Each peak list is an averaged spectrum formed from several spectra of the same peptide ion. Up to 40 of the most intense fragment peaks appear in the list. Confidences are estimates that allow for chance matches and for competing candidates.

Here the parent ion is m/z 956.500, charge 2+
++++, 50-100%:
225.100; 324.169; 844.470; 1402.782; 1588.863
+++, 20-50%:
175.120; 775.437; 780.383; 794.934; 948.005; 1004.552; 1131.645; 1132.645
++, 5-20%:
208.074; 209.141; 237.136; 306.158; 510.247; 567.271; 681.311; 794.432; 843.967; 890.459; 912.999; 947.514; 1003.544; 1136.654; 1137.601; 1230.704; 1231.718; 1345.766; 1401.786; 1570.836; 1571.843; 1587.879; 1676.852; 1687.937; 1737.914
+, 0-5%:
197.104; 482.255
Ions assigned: [(175.120, "y1"), (197.104, "a2"), (209.141, "internal HV-CO"), (225.100, "b2"), (237.136, "internal HV"), (306.158, "b3-H2O"), (324.169, "b3"), (482.255, "a4"), (510.247, "b4"), (567.271, "b5"), (775.437, "y7"), (794.934, "y14^2+"), (844.470, "y15^2+"), (890.459, "y8"), (912.999, "y16^2+"), (947.514, "precursor-H2O^2+"), (948.005, "precursor-NH3^2+"), (1003.544, "y9"), (1004.552, "b9-H2O"), (1131.645, "y10"), (1137.601, "b10"), (1230.704, "y11"), (1231.718, "y11 isotope"), (1345.766, "y12"), (1402.782, "y13"), (1570.836, "y14-H2O"), (1571.843, "y14-NH3"), (1588.863, "y14"), (1687.937, "y15"), (1737.914, "b16")]
Top hit: SHVWGN(deam)VKLDTTGLIDR
Match probability: 99%
Molecular formula: C84H134N24O27
Theoretical neutral mass: 1910.9850 Da
Matched intensity: 84%
Bonds covered: 11 of 16
Source protein: 3-oxoacyl-[acyl-carrier-protein] synthase 1 (fabB, P0A953)
Protein's organism: Escherichia coli

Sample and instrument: Organism(s): Escherichia coli. The method of fragmentation was HCD.